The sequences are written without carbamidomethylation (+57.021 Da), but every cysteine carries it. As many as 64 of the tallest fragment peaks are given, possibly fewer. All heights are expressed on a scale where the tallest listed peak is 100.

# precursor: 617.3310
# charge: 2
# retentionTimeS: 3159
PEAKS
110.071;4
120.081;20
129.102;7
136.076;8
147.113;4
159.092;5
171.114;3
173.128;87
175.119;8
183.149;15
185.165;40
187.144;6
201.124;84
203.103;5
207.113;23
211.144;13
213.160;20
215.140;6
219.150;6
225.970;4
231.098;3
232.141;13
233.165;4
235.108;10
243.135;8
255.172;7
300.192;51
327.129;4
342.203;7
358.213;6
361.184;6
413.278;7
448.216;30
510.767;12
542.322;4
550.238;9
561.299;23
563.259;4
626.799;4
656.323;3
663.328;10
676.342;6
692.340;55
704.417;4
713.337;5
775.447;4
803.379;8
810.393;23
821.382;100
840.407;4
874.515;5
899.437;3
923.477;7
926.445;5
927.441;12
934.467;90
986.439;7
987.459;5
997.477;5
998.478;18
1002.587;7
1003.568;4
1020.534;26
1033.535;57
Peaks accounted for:
y1 +R 175.119
y2 +G 232.141
y3 +E 361.184
y4 +S 448.216
y5 +L 561.299
y6 +M 692.340
y7 +E 821.382
y8 +I 934.467
y9 +V 1033.535
b2 +SI 201.124
b3 +V 300.192
b4 +I 413.278
b5 +E 542.322
y7-H2O 803.379
a2 173.128
int IV-CO 185.165
int IV 213.160
int IE-CO 215.140
int IE 243.135
int VIE 342.203
Rank 1: SIVIEMLSEGR 0.99
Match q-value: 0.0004 | Protein: Dolichyl-diphosphooligosaccharide--protein glycosyltransferase 48 kDa subunit (ddost, A0A2U9BYS6) | Protein positions: 344-354 | Termini: one end was not made by the enzyme | Stretches of unproven order: S1-I2

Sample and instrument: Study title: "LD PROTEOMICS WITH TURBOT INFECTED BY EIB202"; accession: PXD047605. The sample was obtained from Scophthalmus maximus. Sample conditions: material: liver lipid droplets; time: 48 hours post-injection; treatment: PBS injection (control). Proteolysis: trypsin. Recorded with HCD fragmentation (instrument: Q Exactive HF).